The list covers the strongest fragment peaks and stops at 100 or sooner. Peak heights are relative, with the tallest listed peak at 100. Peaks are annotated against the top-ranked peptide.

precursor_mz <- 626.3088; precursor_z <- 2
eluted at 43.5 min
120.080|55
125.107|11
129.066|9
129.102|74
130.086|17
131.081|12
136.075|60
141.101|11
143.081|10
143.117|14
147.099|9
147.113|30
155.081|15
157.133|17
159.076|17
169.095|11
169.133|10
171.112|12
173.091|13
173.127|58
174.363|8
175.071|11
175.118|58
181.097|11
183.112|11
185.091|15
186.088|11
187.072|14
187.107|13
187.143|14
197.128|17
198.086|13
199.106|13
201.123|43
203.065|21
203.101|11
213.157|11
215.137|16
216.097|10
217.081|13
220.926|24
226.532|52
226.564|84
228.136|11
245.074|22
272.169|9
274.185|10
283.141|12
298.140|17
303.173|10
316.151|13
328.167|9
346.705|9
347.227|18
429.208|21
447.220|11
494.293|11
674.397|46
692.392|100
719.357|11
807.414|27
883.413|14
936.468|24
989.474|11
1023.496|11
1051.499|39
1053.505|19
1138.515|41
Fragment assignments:
* 147.113 = y1
* 347.227 = y3
* 494.293 = y4
* 692.392 = y6
* 346.705 = y6(2+)
* 807.414 = y7
* 936.468 = y8
* 1051.499 = y9
* 1138.515 = y10
* 201.123 = b2
* 316.151 = b3
* 129.102 = y1-18
* 130.086 = y1-17
* 674.397 = y6-18
* 183.112 = b2-18
* 298.140 = b3-18
* 173.127 = a2
* 447.220 = int. PTFT
* 120.080 = F immonium
Candidate: LSDEDPTFTVK - 99%
Theoretical neutral mass: 1250.6030 Da
Error: -0.0 ppm
Bonds covered: 8 of 10
Precursor neutral mass: 1250.603 Da
Stretches of unproven order: P6-T7, T9-V10

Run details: The sample: material: tomb wall material. Proteins were proteolysed with trypsin. For these measurements the instrument was Orbitrap Exploris 480.